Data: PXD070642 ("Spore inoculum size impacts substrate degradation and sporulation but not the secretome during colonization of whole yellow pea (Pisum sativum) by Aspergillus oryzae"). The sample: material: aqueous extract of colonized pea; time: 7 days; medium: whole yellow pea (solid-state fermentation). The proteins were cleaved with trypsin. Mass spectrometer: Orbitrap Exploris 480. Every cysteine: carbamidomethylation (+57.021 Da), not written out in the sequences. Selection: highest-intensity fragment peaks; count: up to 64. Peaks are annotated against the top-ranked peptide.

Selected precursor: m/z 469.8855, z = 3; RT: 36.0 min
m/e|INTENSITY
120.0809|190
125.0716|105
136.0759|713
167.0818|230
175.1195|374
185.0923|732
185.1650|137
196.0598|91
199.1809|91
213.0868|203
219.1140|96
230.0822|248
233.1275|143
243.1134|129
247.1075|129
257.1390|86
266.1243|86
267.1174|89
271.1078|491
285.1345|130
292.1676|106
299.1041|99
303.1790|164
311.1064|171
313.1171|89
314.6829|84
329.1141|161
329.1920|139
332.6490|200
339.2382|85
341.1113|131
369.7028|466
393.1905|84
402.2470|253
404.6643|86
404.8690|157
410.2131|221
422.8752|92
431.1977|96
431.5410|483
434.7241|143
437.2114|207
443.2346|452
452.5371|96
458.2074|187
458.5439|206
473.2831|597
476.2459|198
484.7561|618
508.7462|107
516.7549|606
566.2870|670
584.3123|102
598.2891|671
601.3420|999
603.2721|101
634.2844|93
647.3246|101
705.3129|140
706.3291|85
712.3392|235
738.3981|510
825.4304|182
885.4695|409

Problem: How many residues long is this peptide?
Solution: 11 residues in total.

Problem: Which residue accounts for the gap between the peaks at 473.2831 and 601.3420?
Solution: Taking the difference yields 128.0589, in agreement with glutamine (Q), residue mass 128.0586.

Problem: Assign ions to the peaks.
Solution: 175.12 y1, 402.25 y3, 473.28 y4, 601.34 y5, 738.40 y6, 369.70 y6++, 885.47 y7, 443.23 y7++, 516.75 y8++, 598.29 y9++, 213.09 b2, 584.31 y5-NH3, 434.72 y7-NH3++, 484.76 y8-CH4SO++, 566.29 y9-CH4SO++, 185.09 a2, 257.14 int FH-CO, 266.12 int HQ, 285.13 int FH, 311.11 int YM(ox), 120.08 F immonium, 136.08 Y immonium

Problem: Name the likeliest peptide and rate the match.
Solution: DPYM(ox)FHQANLR 99%